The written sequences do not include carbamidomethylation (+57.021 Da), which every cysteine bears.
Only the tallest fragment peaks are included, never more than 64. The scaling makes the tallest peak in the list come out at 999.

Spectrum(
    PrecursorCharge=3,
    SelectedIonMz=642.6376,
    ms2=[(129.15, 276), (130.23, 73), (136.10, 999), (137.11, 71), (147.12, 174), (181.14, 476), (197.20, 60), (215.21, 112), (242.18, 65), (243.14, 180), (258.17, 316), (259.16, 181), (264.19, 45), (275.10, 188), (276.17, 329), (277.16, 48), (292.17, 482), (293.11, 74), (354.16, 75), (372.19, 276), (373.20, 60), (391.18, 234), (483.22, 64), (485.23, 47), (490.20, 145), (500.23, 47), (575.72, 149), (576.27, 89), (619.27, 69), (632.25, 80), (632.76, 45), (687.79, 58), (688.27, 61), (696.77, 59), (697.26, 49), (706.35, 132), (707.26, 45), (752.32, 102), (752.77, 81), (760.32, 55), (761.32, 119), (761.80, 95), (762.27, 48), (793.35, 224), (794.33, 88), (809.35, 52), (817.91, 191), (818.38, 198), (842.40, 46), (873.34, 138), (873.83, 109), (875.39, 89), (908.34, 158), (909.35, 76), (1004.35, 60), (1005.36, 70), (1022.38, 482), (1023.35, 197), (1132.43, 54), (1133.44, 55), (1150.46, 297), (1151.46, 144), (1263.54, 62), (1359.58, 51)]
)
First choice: YQIEEIKNDSSEVDEK
Confidence: 99%
Chemical formula: C81H128N20O34 | Calculated monoisotopic mass: 1924.8902 Da | Precursor mass error: +0.4 ppm | Explained intensity: 65% | Protein's organism: Trichodesmium erythraeum | Stretches of unproven order: Y1-Q2
Peak identities: 136.10 -> immonium Y | 1022.38 -> y9 | 292.17 -> b2 | 276.17 -> y2 | 258.17 -> y2-H2O | 1150.46 -> y10 | 129.15 -> y1-H2O | 391.18 -> y3 | 793.35 -> y7 | 818.38 -> y14++ | 1023.35 -> y9 isotope | 275.10 -> b2-NH3 | 147.12 -> y1 | 908.34 -> y8 | 575.72 -> y10++ | 490.20 -> y4 | 1151.46 -> y10 isotope | 706.35 -> y6 | 761.32 -> y13++ | 752.32 -> y13-H2O++ | 794.33 -> y7 isotope | 632.25 -> y11++ | 909.35 -> y8 isotope | 1005.36 -> y9-NH3 | 619.27 -> y5 | 1263.54 -> y11 | 696.77 -> y12++ | 687.79 -> y12-H2O++ | 264.19 -> a2 | 707.26 -> y6 isotope

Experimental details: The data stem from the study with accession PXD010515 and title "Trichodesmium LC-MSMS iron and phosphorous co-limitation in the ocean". Species: Trichodesmium erythraeum IMS101. Recorded for this sample: strain: IMS101. The digestion used trypsin. Data were collected on Orbitrap Fusion. Expect fragment mass errors of up to 0.5 m/z.